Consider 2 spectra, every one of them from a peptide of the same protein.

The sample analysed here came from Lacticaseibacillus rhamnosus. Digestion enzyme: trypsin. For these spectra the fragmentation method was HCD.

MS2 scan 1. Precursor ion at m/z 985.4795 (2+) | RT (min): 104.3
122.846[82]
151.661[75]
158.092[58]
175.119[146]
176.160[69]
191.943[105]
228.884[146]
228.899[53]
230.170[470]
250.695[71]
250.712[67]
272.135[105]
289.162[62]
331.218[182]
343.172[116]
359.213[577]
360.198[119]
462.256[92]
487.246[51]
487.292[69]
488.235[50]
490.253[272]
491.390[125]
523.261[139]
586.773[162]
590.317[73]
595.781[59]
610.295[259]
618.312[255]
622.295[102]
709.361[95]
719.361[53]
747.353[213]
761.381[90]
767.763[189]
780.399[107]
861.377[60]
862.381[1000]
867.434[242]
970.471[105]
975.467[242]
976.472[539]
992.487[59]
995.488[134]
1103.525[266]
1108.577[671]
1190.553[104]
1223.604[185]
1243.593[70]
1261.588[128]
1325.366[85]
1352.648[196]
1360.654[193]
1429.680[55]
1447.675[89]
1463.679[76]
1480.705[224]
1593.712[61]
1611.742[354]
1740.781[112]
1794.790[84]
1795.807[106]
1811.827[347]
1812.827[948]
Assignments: y1 +R = 175.12, y3 +GG = 289.16, y4 +A = 360.20, y5 +Y = 523.26, y6 +S = 610.30, y7 +V = 709.36, y8 +A = 780.40, y9 +S = 867.43, y10 +Q = 995.49, y11 +L = 1108.58, y12 +D = 1223.60, y13 +E = 1352.65, y14 +Q = 1480.71, y15 +M = 1611.74, b1 +[TMT6plex]-E = 359.21, b2 +M = 490.25, b3 +Q = 618.31, b4 +E = 747.35, b5 +D = 862.38, b6 +L = 975.47, b7 +Q = 1103.53, b8 +S = 1190.55, b9 +A = 1261.59, b10 +V = 1360.65, y1-NH3 = 158.09, y3-NH3 = 272.14, y4-NH3 = 343.17, y14-NH3 = 1463.68, b9-H2O = 1243.59, b11-H2O = 1429.68, b12-NH3 = 1593.71, a1 = 331.22, a2 = 462.26, a3 = 590.32, a4 = 719.36, precursor-H2O^2 = 976.47, cleaved tag = 230.17
Potential peptides: {"[TMT6plex]-EMQEDLQSAVSYAGGR": 0.99}

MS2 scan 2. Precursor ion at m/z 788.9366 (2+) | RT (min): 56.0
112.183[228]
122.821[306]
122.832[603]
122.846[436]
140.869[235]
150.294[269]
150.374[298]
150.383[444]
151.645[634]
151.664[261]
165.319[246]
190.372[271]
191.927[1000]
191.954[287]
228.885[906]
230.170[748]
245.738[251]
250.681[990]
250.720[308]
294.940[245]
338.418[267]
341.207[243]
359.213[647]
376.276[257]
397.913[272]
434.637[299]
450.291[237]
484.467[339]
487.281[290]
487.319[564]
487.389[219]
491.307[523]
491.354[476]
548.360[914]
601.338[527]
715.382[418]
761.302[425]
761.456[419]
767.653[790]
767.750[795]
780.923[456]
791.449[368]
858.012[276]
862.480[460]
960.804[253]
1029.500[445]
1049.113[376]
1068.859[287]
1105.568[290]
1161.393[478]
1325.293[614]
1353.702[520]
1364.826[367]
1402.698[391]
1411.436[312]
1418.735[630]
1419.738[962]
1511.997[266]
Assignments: y1 +K[TMT6plex] = 376.28, y3 +AT = 548.36, y6 +GAD = 791.45, y7 +A = 862.48, y9 +EN = 1105.57, b1 +[TMT6plex]-E = 359.21, b3 +LE = 601.34, b4 +N = 715.38, b8 = 1029.50, cleaved tag = 230.17
Potential peptides: {"[TMT6plex]-ELENAGADATK[TMT6plex]": 0.99}

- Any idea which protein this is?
  GMP reductase (guaC, A0AAP8J3A5).

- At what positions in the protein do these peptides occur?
  ELENAGADATK (159-169), EMQEDLQSAVSYAGGR (291-306).

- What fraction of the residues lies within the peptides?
  Coverage by residue: 27 of 329 (8%).